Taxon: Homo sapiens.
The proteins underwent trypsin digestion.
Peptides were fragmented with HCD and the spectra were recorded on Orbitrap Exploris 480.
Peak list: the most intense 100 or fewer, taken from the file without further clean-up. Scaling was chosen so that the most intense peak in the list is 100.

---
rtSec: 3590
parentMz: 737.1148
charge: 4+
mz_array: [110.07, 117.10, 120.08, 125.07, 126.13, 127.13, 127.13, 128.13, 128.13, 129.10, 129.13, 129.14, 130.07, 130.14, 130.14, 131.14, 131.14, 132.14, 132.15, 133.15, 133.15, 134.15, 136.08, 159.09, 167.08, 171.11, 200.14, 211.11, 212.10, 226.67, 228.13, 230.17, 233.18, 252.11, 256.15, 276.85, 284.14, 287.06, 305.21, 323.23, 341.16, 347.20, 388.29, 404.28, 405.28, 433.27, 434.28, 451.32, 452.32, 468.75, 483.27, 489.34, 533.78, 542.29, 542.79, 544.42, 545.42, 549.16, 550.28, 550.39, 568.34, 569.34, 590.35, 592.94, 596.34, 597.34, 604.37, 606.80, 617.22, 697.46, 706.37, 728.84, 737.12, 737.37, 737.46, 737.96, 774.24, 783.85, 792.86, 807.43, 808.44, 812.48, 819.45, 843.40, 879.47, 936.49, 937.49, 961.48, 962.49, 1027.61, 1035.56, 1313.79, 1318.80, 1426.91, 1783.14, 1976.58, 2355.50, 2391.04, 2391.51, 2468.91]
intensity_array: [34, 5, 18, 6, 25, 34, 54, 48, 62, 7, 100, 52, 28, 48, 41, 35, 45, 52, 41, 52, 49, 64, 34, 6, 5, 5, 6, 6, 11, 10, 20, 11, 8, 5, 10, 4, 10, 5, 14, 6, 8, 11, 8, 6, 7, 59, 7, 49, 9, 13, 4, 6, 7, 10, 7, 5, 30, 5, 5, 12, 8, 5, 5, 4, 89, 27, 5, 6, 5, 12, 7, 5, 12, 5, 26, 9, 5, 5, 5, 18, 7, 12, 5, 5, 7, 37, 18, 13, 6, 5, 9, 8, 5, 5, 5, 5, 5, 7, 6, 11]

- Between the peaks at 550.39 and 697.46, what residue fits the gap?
  The residue matching the gap of 147.07 is phenylalanine (F), residue mass 147.07.

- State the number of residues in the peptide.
  The peptide has 19 residues.

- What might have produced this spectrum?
  1. [+304.2071]-QYPWGVVQVENENHC[+45.9877]DFVK[+304.2071] 0.99

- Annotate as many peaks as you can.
  immonium H = 110.07, immonium F = 120.08, tag reporter = 126.13, tag reporter = 127.13, tag reporter = 127.13, tag reporter = 128.13, tag reporter = 128.13, tag reporter = 129.13, tag reporter = 129.14, tag reporter = 130.14, tag reporter = 130.14, tag reporter = 131.14, tag reporter = 131.14, tag reporter = 132.14, tag reporter = 132.15, tag reporter = 133.15, tag reporter = 133.15, tag reporter = 134.15, immonium Y = 136.08, immonium W = 159.09, internal-VQ-CO = 200.14, internal-VQ = 228.13, internal-NH = 252.11, internal-PW-CO = 256.15, internal-PW = 284.14, internal-HC[+45.9877] = 287.06, tag ion = 305.21, internal-PWG = 341.16, a1 = 405.28, b1 = 433.27, b1 M+1 = 434.28, y1 = 451.32, y1 M+1 = 452.32, internal-HC[+45.9877]DF = 549.16, y2 = 550.39, a2 = 568.34, a2 M+1 = 569.34, b2 = 596.34, b2 M+1 = 597.34, y7++ = 606.80, y3 = 697.46, precursor++++ = 737.12, precursor++++ M+1 = 737.37, y10-H2O++ = 783.85, y10++ = 792.86, y4 = 812.48, b4 = 879.47, b5 = 936.49, b5 M+1 = 937.49, y5 = 961.48, y5 M+1 = 962.49, b6 = 1035.56

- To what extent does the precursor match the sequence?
  The calculated m/z comes out at 737.1197, for an error of -6.7 ppm.

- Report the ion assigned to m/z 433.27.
  The peak at m/z 433.27 comes from b1, that is, the first residue (Q), charge 1+.

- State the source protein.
  Septin-8 (SEPTIN8, Q92599), residues 257 to 275; the same sequence is also encoded elsewhere (other genes: 2).

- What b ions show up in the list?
  b1, b2, b4, b5 and b6.